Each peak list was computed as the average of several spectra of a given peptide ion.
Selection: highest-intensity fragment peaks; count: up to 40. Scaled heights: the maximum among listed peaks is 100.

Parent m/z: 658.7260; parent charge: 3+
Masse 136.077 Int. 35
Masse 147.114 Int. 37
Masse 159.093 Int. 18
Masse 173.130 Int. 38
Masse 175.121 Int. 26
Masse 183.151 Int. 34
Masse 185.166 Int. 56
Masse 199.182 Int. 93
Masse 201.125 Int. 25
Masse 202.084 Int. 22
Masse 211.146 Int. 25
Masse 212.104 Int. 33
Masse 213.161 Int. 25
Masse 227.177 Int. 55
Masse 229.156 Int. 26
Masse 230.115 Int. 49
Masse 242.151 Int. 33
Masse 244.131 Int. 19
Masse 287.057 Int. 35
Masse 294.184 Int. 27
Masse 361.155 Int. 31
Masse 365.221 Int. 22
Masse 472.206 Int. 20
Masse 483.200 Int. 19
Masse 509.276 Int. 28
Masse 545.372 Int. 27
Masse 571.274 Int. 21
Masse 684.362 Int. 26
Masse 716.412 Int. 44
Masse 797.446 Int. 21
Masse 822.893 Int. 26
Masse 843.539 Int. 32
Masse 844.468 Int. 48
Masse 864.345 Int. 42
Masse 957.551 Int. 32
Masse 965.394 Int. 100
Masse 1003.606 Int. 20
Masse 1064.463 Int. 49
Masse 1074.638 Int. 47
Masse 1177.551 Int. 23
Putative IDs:
1. ILYSIKNEAVNAIIATLK (confidence 0.60)
Peak identities:
  136.08 immonium Y
  147.11 y1
  199.18 a2
  227.18 b2
  545.37 y5
  843.54 y8

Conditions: Sample origin: Escherichia coli. For these spectra the fragmentation method was HCD.